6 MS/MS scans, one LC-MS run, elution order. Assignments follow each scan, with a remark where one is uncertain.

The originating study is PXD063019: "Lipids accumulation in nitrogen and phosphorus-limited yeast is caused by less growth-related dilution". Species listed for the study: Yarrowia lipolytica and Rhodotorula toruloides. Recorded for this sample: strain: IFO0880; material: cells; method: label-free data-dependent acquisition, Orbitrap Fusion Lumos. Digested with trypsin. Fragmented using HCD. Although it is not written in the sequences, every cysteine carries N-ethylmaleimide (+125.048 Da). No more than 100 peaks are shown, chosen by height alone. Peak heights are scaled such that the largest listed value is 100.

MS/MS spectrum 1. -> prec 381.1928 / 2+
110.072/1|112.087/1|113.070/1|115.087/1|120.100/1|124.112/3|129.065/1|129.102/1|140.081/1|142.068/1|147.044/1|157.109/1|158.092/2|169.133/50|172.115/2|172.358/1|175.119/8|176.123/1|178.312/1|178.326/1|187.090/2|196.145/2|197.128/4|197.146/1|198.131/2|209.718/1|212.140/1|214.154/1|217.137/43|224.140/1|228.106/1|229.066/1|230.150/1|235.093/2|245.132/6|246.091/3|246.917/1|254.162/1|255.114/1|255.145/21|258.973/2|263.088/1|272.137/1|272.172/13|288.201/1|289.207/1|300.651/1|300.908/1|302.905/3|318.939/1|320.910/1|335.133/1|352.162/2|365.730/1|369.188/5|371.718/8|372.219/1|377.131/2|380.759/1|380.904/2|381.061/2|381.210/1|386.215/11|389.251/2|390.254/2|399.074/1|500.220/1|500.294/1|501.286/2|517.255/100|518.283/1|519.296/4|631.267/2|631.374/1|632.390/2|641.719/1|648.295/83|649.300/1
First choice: IMGGMPR
Posterior probability: 70%
Labelled peaks: 112.087 immonium R-NH3, 157.109 y(1)-H2O, 158.092 y(1)-NH3, 175.119 y(1), 176.123 y(1) M+1, 217.137 a(2), 245.132 b(2), 246.091 int(MGG), 254.162 y(2)-H2O, 255.145 y(2)-NH3, 272.172 y(2), 377.131 int(MGGM), 517.255 y(5), 631.267 y(6)-NH3, 648.295 y(6), 649.300 y(6) M+1

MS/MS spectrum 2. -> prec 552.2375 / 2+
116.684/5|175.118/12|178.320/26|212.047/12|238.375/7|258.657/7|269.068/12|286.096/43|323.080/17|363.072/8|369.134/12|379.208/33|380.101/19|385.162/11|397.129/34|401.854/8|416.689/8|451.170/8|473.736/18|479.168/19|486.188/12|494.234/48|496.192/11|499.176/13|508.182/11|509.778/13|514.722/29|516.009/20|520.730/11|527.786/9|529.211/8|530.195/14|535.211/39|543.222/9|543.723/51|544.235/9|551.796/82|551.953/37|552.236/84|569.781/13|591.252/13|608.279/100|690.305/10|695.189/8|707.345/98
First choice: no peptide assigned

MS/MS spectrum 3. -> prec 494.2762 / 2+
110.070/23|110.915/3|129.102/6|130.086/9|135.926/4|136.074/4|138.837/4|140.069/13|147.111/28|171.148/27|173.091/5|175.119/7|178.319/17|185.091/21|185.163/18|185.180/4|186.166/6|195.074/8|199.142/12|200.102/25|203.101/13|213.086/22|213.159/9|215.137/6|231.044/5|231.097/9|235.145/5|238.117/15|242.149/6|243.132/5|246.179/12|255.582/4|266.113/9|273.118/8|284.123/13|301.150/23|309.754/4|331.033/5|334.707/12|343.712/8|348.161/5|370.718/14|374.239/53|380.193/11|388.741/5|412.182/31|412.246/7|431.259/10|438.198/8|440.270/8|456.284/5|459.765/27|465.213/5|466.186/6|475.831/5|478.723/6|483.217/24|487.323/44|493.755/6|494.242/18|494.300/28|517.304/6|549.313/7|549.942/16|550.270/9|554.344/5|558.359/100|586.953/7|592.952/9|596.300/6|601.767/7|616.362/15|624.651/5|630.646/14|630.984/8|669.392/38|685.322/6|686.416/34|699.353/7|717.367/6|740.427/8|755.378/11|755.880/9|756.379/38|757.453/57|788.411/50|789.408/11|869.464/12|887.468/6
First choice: ETAQALGAVK
Posterior probability: 99%
Formula: C42H74N12O15; Calculated monoisotopic mass: 986.5397 Da
Labelled peaks: 129.102 y(1)-H2O, 130.086 y(1)-NH3, 147.111 y(1), 173.091 int(TA), 200.102 int(AQ), 203.101 a(2), 213.086 b(2)-H2O, 231.097 b(2), 242.149 int(ALG), 246.179 y(2), 284.123 b(3)-H2O, 301.150 int(TAQ), 343.712 y(7)²⁺, 370.718 y(8)-NH3²⁺, 374.239 y(4), 412.182 b(4)-H2O, 483.217 b(5)-H2O, 487.323 y(5), 558.359 y(6), 596.300 b(6)-H2O, 669.392 y(7)-NH3, 686.416 y(7), 740.427 y(8)-NH3, 757.453 y(8)

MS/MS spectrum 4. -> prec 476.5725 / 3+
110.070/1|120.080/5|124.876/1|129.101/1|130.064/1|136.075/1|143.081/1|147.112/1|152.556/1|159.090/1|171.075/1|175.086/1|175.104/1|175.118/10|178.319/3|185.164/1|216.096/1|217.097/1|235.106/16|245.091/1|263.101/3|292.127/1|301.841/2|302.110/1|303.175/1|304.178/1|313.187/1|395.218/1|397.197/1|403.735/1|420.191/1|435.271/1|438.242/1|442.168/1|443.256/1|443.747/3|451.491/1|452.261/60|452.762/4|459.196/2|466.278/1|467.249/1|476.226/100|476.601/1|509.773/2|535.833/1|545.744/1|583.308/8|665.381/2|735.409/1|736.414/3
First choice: DFFDPPSRPPPR
Posterior probability: 95%
Formula: C66H94N18O18; Calculated monoisotopic mass: 1426.6993 Da
Labelled peaks: 120.080 immonium F, 175.118 y(1), 235.106 a(2), 245.091 b(2)-H2O, 263.101 b(2), 303.175 y(5)-NH3²⁺, 395.218 y(7)-NH3²⁺, 403.735 y(7)²⁺, 438.242 int(PPSR), 443.256 y(8)-H2O²⁺, 443.747 y(8)-NH3²⁺, 452.261 y(8)²⁺, 452.762 y(8)²⁺ M+1, 466.278 y(4), 509.773 y(9)²⁺, 583.308 y(10)²⁺

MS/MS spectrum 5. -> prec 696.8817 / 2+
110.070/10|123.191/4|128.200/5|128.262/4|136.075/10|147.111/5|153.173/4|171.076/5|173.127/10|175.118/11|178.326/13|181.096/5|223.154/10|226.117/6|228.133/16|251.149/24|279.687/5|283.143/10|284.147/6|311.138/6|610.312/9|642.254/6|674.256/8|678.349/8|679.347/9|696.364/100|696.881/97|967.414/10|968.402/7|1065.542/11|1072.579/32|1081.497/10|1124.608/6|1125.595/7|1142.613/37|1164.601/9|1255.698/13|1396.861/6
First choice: unknown

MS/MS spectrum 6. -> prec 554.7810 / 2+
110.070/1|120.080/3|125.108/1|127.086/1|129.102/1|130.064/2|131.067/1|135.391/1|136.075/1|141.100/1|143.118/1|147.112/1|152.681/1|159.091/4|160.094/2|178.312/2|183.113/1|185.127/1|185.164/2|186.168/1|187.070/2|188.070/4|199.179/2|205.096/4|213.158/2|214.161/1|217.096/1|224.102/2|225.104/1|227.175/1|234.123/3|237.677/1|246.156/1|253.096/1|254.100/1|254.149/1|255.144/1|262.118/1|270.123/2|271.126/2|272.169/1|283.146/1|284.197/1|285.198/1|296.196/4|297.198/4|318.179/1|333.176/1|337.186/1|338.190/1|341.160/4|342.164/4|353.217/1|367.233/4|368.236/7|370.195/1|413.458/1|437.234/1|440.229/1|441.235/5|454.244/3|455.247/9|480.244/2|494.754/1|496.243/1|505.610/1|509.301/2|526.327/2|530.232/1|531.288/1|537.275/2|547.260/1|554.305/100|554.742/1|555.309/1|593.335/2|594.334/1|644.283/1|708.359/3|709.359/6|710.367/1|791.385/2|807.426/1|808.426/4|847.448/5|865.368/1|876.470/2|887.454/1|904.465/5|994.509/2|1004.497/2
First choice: none found